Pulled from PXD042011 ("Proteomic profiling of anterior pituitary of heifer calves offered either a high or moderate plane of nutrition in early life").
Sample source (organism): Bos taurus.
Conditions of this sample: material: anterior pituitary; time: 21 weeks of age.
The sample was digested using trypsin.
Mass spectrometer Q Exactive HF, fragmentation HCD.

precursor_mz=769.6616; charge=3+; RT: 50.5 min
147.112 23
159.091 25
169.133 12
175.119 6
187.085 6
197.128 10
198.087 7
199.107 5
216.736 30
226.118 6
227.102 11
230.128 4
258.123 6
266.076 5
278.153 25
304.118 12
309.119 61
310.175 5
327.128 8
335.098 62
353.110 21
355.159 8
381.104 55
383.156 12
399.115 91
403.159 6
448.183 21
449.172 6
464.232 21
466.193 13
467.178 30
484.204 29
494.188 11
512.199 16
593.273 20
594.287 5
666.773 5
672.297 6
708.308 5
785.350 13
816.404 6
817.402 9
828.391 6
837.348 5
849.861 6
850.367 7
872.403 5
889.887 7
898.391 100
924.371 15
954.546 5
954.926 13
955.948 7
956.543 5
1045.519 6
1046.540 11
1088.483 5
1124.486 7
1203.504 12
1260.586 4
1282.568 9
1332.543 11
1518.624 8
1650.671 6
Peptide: EN(-nh3)GDLPESSRDSLSEDEWMK 70%
Neutral mass: 2305.963 Da
Peaks accounted for:
147.112 23 (y1+)
159.091 25 (immonium W)
169.133 12 (none)
175.119 6 (none)
187.085 6 (none)
197.128 10 (none)
198.087 7 (none)
199.107 5 (internal-PE-CO)
216.736 30 (none)
226.118 6 (none)
227.102 11 (internal-PE)
230.128 4 (none)
258.123 6 (none)
266.076 5 (b3-H2O+)
278.153 25 (y2+)
304.118 12 (none)
309.119 61 (none)
310.175 5 (none)
327.128 8 (none)
335.098 62 (none)
353.110 21 (none)
355.159 8 (none)
381.104 55 (b4-H2O+)
383.156 12 (internal-N(-nh3)GDL)
399.115 91 (b4+)
403.159 6 (none)
448.183 21 (none)
449.172 6 (none)
464.232 21 (y3+)
466.193 13 (none)
467.178 30 (none)
484.204 29 (a5+)
494.188 11 (b5-H2O+)
512.199 16 (b5+)
593.273 20 (y4+)
594.287 5 (none)
666.773 5 (none)
672.297 6 (internal-PESSRD)
708.308 5 (y5+)
785.350 13 (y13++)
816.404 6 (none)
817.402 9 (none)
828.391 6 (none)
837.348 5 (y6+)
849.861 6 (y14++)
850.367 7 (y14++ M+1)
872.403 5 (none)
889.887 7 (y15-NH3++)
898.391 100 (y15++)
924.371 15 (y7+)
954.546 5 (none)
954.926 13 (y16++)
955.948 7 (none)
956.543 5 (none)
1045.519 6 (none)
1046.540 11 (none)
1088.483 5 (none)
1124.486 7 (y9+)
1203.504 12 (none)
1260.586 4 (none)
1282.568 9 (none)
1332.543 11 (none)
1518.624 8 (none)
1650.671 6 (none)